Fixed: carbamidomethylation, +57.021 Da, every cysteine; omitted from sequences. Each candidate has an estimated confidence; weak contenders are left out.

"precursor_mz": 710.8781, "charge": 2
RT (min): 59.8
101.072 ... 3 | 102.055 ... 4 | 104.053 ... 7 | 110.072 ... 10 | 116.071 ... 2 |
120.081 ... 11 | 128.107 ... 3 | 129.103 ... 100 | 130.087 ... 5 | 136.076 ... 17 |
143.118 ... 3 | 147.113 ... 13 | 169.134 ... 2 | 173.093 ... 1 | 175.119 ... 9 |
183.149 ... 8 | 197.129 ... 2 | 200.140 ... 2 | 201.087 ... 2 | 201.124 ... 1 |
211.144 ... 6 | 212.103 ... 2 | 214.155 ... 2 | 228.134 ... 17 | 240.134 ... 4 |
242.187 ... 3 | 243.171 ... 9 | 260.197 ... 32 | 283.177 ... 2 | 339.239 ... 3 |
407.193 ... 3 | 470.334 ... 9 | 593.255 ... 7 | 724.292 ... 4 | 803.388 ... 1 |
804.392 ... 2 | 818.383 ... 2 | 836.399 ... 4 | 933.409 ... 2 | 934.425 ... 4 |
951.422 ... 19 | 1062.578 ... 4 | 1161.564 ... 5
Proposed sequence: GGLMGEKYDPIKL
Posterior probability: 90%
Modified residues: none | Molecular formula: C64H105N15O19S | Explained intensity: 40% | Cleavages seen: 5 of 12 | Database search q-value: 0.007
Annotated peaks: 102.055 is immonium E; 104.053 is immonium M; 136.076 is immonium Y; 200.140 is a3; 228.134 is b3; 242.187 is y2-H2O; 243.171 is y2-NH3; 260.197 is y2; 339.239 is internal-PIK; 407.193 is internal-KYD; 470.334 is y4; 818.383 is b8-H2O; 836.399 is b8; 933.409 is b9-H2O; 951.422 is b9; 1062.578 is y9; 1161.564 is b11

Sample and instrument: Organism: Arabidopsis thaliana. Sample details: strain: Col-0; material: roots; treatment: naphthyl acetic acid; dose: 5 µM; time: 3 days after treatment (17 days growth); medium: 0.3x Murashige and Skoog, 1% sucrose, liquid; extract: anti-GFP co-immunoprecipitation of crosslinked microsomes. Peptides were generated by digestion with trypsin. Data acquired on Q Exactive.